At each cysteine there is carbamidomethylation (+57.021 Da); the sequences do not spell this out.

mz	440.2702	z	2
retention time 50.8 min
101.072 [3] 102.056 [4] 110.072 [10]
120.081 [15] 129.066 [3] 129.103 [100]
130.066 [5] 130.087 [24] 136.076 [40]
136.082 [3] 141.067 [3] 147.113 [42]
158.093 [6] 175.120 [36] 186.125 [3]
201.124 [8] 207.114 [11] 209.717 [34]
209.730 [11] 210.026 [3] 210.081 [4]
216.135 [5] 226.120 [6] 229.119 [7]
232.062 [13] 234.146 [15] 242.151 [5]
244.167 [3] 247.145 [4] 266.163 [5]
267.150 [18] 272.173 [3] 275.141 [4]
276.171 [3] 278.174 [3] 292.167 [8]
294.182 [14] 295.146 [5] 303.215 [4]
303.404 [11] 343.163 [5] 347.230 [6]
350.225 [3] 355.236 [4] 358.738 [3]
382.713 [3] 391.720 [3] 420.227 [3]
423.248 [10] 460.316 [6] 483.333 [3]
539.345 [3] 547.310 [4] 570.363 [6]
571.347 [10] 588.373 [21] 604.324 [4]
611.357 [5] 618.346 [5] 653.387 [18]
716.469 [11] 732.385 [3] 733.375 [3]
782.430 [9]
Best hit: YKQLISK (prob. 0.99)
Molecular formula: C41H70N10O11; Calculated mass: 878.5226 Da; Precursor mass error: +3.7 ppm; Backbone bonds with an ion: 6 of 6; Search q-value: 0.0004; Protein match: aldehyde dehydrogenase (NAD(+)) (Aldh7A1, Q8SXQ1); Residues: 351-357; Taxon: Drosophila melanogaster; Neutral mass: 878.526 Da
Labelled peaks:
101.072	immonium Q
129.103	y1-H2O+
130.087	y1-NH3+
136.076	immonium Y
147.113	y1+
216.135	y2-H2O+
234.146	y2+
275.141	b2-NH3+
292.167	b2+
347.230	y3+
350.225	y6-NH3++
355.236	internal-QLI
358.738	y6++
420.227	b3+
460.316	y4+
483.333	internal-KQLI
570.363	y5-H2O+
571.347	y5-NH3+
588.373	y5+
716.469	y6+

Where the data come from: The sample under study is from Drosophila melanogaster. Proteins were digested with trypsin. The fragments were produced by HCD.